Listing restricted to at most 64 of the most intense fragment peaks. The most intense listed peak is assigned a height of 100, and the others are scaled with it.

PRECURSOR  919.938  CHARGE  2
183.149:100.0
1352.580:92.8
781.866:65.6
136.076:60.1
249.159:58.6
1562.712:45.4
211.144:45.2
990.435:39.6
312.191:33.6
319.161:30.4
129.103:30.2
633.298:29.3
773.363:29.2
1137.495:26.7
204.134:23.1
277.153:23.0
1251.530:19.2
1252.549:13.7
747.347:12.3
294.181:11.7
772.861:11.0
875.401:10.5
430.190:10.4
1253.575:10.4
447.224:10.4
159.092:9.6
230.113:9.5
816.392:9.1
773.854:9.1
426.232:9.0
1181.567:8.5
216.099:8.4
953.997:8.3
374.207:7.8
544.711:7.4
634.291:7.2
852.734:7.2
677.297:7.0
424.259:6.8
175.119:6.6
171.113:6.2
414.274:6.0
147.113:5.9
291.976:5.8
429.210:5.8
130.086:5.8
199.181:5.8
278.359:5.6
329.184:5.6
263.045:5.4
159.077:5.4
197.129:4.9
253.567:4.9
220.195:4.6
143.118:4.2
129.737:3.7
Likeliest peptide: YLPITNFN[Deamidated]QNWQDGK (0.95)
PTMs: deamidation on N8
Chemical formula: C84H119N21O26
Monoisotopic mass: 1837.8635 Da
Bond coverage: 13 of 14
Measured neutral mass: 1837.861 Da
Fragment annotation: 183.149 -> int(LP-CO); 1352.580 -> y11+; 781.866 -> y13++; 136.076 -> immonium Y; 249.159 -> a2+; 1562.712 -> y13+; 211.144 -> int(LP); 990.435 -> y8+; 312.191 -> int(PIT); 319.161 -> y3+; 129.103 -> y1-H2O+; 633.298 -> y5+; 773.363 -> y13-NH3++; 1137.495 -> y9+; 204.134 -> y2+; 277.153 -> b2+; 1251.530 -> y10+; 747.347 -> y6+; 294.181 -> int(PIT-H2O); 772.861 -> y13-H2O++; 875.401 -> y7+; 430.190 -> y4-NH3+; 447.224 -> y4+; 159.092 -> immonium W; 426.232 -> int(PITN); 216.099 -> int(TN); 374.207 -> b3+; 147.113 -> y1+; 429.210 -> y4-H2O+; 130.086 -> y1-NH3+; 329.184 -> int(ITN)

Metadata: The specimen is from Homo sapiens. Conditions of this sample: run type: fraction series; strain: MHCC97H; material: cells; health: hepatocellular carcinoma; method: Q Exactive, data-dependent LC-MS/MS; fraction: fraction 10. Fragmentation mode: HCD.